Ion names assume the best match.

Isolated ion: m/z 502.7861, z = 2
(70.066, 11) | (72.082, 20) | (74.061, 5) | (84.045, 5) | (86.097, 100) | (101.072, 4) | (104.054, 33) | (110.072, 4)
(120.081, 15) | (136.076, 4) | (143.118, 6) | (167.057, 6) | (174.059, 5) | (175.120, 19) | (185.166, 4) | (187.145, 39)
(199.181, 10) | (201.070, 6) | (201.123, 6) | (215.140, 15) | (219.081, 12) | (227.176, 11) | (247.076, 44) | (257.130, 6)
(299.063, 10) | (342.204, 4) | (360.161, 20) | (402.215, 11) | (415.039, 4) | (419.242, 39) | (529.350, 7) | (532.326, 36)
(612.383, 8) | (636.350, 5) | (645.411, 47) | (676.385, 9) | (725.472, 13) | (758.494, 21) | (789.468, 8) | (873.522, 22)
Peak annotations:
- 175.120: y1+
- 419.242: y3+
- 532.326: y4+
- 645.411: y5+
- 758.494: y6+
- 873.522: y7+
- 247.076: b2+
- 360.161: b3+
- 402.215: y3-NH3+
- 219.081: a2+
- 199.181: int(IL-CO)
- 227.176: int(IL)
- 342.204: int(DIL)
- 70.066: immonium P
- 86.097: immonium L/I
- 104.054: immonium M
- 120.081: immonium F
Assignment: MDILLPFR
Probability: 0.99
Also possible: nothing close
Mods: none
Elemental formula: C47H77N11O11S
Calculated monoisotopic mass: 1003.5525 Da
Error: +5.1 ppm
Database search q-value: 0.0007
Organism: Equus caballus
Residues the ladder does not order: P6-F7

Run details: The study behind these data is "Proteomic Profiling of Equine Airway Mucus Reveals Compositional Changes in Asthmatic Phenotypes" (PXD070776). The biological source of the sample is Equus caballus. Digestion of the proteins employed trypsin. MS/MS on Q Exactive HF, fragmentation by HCD.